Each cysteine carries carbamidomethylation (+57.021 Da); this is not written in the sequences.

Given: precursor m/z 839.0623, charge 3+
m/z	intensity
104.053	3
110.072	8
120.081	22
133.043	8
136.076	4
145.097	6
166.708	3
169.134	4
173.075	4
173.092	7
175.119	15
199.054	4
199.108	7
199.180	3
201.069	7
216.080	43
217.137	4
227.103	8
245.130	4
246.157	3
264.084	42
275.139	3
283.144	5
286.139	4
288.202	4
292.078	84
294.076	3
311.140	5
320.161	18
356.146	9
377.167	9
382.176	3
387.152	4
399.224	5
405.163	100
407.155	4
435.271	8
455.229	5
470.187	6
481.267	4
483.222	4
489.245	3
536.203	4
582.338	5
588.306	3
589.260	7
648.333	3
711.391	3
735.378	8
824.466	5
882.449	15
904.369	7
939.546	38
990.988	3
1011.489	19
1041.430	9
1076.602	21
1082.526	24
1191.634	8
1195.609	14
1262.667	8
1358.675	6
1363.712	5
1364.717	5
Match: CMLMPEENFTADHPFLFFIR [99%]
Chemical formula: C116H167N27O30S3 | Calculated mass: 2514.1534 Da | Precursor error: +4.6 ppm | Protein match: Leukocyte elastase inhibitor (SERPINB1, P30740) | Residues: 344-363 | Species: Homo sapiens | Residues whose order the peaks leave open: C1-M2, P5-F9, P14-L16
What each peak is: 175.12: y(1), 288.20: y(2), 435.27: y(3), 582.34: y(4), 939.55: y(7), 1076.60: y(8), 1191.63: y(9), 1262.67: y(10), 1363.71: y(11), 292.08: b(2), 405.16: b(3), 536.20: b(4), 387.15: b(3)-H2O, 133.04: a(1), 264.08: a(2), 377.17: a(3), 145.10: internal TA-CO, 173.09: internal TA, 199.11: internal PE-CO, 217.14: internal ML-CO, 227.10: internal PE, 245.13: internal ML, 320.16: internal FTA, 356.15: internal PEE, 470.19: internal PEEN, 104.05: M immonium, 110.07: H immonium, 120.08: F immonium, 1364.72: y(11) isotope

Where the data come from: This sample is of Homo sapiens origin. Sample details: clinical group: histologically normal; time: adult; material: platelets; extract: basic reversed-phase peptide fractionation; method: basic reversed-phase fractionation, LTQ Orbitrap Velos; fraction: 02. These are HCD spectra.